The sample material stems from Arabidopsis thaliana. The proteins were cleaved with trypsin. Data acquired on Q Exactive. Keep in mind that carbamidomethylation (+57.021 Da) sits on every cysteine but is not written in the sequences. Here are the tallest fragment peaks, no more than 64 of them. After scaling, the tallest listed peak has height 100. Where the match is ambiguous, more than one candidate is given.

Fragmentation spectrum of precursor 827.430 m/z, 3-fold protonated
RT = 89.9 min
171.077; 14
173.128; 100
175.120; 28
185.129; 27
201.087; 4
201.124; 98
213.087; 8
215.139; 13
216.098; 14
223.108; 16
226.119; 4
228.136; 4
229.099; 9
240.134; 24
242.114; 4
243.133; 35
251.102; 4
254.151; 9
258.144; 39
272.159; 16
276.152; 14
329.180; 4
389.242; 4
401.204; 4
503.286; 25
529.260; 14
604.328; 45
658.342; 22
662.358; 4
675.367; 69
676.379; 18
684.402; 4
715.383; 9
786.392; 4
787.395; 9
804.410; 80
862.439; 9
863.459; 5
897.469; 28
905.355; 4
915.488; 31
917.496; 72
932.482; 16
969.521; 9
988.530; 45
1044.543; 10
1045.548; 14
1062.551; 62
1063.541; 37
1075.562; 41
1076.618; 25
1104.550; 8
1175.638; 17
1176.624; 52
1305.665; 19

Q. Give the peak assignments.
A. 276.15 = y2; 389.24 = y3; 503.29 = y4; 604.33 = y5; 675.37 = y6; 804.41 = y7; 917.50 = y8; 988.53 = y9; 1075.56 = y10; 1176.62 = y11; 1305.67 = y12; 201.12 = b2; 272.16 = b3; 401.20 = b4; 658.34 = b6; 915.49 = b9; 1062.55 = b10; 1175.64 = b11; 258.14 = y2-H2O; 329.18 = y6-H2O++; 786.39 = y7-H2O; 787.40 = y7-NH3; 254.15 = b3-H2O; 897.47 = b9-H2O; 1044.54 = b10-H2O; 173.13 = a2; 185.13 = int(LA); 201.09 = int(AE); 215.14 = int(LE-CO); 216.10 = int(TN); 228.14 = int(NI); 243.13 = int(LE)

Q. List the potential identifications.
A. SLAEKEGLSFLETSALEATNIEK
Confidence: very high

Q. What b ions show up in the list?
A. b2, b3, b4, b6, b9, b10 and b11.